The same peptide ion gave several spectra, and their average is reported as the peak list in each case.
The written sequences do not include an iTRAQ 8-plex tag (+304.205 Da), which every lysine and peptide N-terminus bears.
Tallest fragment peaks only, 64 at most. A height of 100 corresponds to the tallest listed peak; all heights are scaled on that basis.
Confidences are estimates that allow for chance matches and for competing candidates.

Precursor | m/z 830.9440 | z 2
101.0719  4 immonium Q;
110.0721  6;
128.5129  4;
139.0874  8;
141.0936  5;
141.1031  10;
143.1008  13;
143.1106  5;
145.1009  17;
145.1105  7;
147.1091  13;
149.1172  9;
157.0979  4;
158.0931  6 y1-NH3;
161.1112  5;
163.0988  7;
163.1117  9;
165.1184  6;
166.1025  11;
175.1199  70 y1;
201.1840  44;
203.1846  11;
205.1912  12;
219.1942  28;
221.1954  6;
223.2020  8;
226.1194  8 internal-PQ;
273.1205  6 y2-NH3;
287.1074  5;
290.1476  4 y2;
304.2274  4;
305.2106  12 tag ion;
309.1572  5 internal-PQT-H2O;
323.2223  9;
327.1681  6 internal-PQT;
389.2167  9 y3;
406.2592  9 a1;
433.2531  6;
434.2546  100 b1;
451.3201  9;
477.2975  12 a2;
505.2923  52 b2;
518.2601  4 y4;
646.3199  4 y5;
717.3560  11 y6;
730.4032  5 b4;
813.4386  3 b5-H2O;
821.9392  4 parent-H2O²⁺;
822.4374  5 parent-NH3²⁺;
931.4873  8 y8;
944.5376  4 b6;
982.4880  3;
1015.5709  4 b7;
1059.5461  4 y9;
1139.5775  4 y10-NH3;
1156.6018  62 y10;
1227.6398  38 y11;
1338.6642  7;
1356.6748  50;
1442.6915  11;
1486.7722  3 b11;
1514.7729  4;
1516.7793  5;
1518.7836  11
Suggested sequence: EAPQTLAQEVDR
Confidence: very strong, 99%
Also possible: n/a
PTMs: only the fixed ones; Elemental formula: C63[13C]7H117N20[15N]O25; Calculated mass: 1659.8735 Da; Share of listed intensity explained: 56%; Cleavages seen: 10 of 11; Taxon: Escherichia coli

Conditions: Taxonomy: Escherichia coli. Tandem mass spectra were obtained by HCD.